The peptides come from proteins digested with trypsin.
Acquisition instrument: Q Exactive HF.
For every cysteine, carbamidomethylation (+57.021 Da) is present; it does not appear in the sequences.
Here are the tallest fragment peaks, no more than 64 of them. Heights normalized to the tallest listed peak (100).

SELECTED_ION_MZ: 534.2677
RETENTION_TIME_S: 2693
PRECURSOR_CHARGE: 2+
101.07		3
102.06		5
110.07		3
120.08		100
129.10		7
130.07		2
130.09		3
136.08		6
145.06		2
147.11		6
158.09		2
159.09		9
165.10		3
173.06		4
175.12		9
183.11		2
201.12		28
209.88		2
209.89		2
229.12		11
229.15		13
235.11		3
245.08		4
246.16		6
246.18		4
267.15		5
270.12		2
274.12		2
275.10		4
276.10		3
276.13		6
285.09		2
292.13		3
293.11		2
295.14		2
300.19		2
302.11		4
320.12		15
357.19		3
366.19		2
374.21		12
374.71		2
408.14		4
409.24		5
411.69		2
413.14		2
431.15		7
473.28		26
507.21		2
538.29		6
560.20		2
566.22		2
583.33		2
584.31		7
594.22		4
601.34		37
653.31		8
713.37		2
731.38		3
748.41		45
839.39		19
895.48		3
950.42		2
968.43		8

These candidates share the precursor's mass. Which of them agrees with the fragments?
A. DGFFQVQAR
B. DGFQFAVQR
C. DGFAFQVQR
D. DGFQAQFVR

Answer: A

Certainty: confident, 99%
Ion assignments: 101.07 imm(Q) | 120.08 imm(F) | 145.06 a(2) | 158.09 y(1)-NH3 | 173.06 b(2) | 175.12 y(1) | 246.16 y(2) | 267.15 internal FF-CO | 276.13 internal FQ | 292.13 a(3) | 295.14 internal FF | 302.11 b(3)-H2O | 320.12 b(3) | 357.19 y(3)-NH3 | 366.19 y(6)-NH3^2+ | 374.21 y(3) | 374.71 y(6)^2+ | 473.28 y(4) | 584.31 y(5)-NH3 | 601.34 y(5) | 731.38 y(6)-NH3 | 748.41 y(6) | 895.48 y(7)